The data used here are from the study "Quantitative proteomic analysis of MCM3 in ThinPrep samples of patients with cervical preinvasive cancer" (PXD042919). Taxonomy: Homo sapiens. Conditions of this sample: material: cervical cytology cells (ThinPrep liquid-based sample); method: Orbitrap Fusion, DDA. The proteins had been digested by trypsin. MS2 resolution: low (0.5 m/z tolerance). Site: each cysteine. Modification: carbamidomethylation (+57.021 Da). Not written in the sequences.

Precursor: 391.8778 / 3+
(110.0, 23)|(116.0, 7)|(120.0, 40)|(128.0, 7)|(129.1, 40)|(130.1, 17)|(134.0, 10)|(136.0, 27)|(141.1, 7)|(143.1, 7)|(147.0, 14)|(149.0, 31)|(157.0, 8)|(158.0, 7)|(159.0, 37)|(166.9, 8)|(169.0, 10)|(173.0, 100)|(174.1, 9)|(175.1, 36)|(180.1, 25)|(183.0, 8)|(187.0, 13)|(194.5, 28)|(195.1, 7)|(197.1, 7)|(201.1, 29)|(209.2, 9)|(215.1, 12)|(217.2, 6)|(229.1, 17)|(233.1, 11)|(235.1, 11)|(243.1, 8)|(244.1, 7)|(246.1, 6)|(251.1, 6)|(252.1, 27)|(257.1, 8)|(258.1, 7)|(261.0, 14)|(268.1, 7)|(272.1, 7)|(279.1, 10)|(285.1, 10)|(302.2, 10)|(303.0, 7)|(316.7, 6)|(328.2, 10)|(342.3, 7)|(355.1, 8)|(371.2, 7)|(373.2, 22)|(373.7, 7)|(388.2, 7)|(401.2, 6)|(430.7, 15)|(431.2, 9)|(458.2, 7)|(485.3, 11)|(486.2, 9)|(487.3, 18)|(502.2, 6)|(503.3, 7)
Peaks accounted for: y1+ = 175.1, y3+ = 388.2, y4+ = 503.3, y5++ = 316.7, y6++ = 373.2, y7++ = 430.7, y8++ = 487.3, b2+ = 201.1, y4-H2O+ = 485.3, a2+ = 173.0
Assignment: SLLDLEN[Deamidated]GRR (confidence 98%)
Modifications: deamidation on N7 | Elemental formula: C48H84N16O18 | Calculated mass: 1172.6150 Da | Precursor mass error: -2.9 ppm | Explained intensity: 27% | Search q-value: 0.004 | Source protein: Periplakin (PPL, O60437) | Organism: Homo sapiens | Order taken from the database: S1-L2, G8-R9